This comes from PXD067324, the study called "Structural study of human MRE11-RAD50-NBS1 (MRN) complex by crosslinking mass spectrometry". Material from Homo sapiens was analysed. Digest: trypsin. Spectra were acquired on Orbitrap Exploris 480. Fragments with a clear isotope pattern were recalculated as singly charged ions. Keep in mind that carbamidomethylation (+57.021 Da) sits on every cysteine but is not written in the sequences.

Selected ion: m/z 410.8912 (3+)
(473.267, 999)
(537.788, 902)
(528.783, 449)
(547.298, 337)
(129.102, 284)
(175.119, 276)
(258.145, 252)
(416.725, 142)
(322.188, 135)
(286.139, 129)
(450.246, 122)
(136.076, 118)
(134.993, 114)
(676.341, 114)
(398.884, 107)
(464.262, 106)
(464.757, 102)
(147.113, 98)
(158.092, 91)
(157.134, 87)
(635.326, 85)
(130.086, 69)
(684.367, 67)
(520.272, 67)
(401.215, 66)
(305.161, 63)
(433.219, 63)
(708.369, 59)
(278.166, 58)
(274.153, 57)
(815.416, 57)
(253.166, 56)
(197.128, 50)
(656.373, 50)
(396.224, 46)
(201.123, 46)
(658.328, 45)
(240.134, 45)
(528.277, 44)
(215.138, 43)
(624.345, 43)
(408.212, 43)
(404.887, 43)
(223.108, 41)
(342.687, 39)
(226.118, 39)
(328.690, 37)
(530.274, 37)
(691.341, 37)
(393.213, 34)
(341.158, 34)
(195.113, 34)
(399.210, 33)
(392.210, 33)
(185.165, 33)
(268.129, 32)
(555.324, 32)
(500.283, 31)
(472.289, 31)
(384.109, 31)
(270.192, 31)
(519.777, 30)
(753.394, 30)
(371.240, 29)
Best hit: K(+27.99)ELREPQFR
Reliability: 0.65
Other candidates: (+27.99)-KELREPQFR 0.25
Measured neutral mass: 1229.652 Da
Fragment ions for the first candidate: 175.119: y1 +R; 322.188: y2 +F; 450.246: y3 +Q; 547.298: y4 +P; 274.153: y4++; 676.341: y5 +E; 416.725: y6++ +R; 473.267: y7++ +L; 537.788: y8++ +E; 286.139: b2 +K(+27.99)E; 555.324: b4 +LR; 278.166: b4++; 684.367: b5 +E; 342.687: b5++; 528.783: b8++ +PQF; 158.092: y1-NH3; 305.161: y2-NH3; 433.219: y3-NH3; 530.274: y4-NH3; 658.328: y5-H2O; 815.416: y6-NH3; 408.212: y6-NH3++; 464.262: y7-H2O++; 464.757: y7-NH3++; 268.129: b2-H2O; 519.777: b8-H2O++; 129.102: a1; 258.145: a2; 656.373: a5; 404.887: precursor-H2O+++; 226.118: internal PQ; 270.192: internal LR; 528.277: internal ELRE